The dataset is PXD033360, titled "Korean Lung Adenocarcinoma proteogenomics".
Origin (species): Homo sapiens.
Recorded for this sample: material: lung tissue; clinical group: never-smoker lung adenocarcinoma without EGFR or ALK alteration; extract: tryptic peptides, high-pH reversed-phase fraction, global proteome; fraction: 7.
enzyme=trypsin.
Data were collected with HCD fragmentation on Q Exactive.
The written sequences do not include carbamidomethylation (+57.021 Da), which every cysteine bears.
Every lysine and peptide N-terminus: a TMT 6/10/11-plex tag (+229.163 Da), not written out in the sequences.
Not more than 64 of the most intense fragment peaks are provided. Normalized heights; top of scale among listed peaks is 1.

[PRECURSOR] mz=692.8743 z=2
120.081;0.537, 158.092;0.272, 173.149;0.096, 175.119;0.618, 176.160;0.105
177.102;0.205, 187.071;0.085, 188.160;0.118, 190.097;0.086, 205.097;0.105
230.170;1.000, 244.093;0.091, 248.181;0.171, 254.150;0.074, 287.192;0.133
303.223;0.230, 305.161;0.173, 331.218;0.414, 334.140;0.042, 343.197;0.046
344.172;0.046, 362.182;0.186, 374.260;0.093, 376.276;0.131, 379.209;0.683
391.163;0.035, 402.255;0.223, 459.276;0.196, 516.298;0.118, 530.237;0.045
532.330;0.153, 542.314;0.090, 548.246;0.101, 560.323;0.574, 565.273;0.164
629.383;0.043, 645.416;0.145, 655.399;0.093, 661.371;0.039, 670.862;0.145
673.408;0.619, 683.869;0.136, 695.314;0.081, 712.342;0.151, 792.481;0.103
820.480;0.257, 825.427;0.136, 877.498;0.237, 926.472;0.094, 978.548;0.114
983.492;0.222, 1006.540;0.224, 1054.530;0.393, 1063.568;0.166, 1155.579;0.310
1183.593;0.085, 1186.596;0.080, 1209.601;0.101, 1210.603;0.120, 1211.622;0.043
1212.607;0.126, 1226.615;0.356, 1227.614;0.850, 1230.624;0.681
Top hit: TAGTLFGEGFR (high, 99%)
PTMs: only the fixed ones
Formula: C60[13C]4H98N15[15N]O18
Precursor mass error: -0.7 ppm
Matched intensity: 70%
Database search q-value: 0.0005
Residues the ladder does not order: none
Peak labels: 175.119 (y1); 379.209 (y3); 565.273 (y5); 712.342 (y6); 825.427 (y7); 926.472 (y8); 983.492 (y9); 1054.530 (y10); 331.218 (b1); 402.255 (b2); 459.276 (b3); 560.323 (b4); 673.408 (b5); 820.480 (b6); 877.498 (b7); 1006.540 (b8); 1063.568 (b9); 158.092 (y1-NH3); 305.161 (y2-NH3); 362.182 (y3-NH3); 548.246 (y5-NH3); 695.314 (y6-NH3); 542.314 (b4-H2O); 655.399 (b5-H2O); 303.223 (a1); 374.260 (a2); 532.330 (a4); 645.416 (a5); 792.481 (a6); 978.548 (a8); 683.869 (parent-H2O 2+); 177.102 (FG-CO internal); 187.071 (GE internal); 205.097 (FG internal); 244.093 (GEG internal); 334.140 (FGE internal); 343.197 (AGTL internal); 391.163 (FGEG internal); 120.081 (immonium F); 230.170 (tag ion)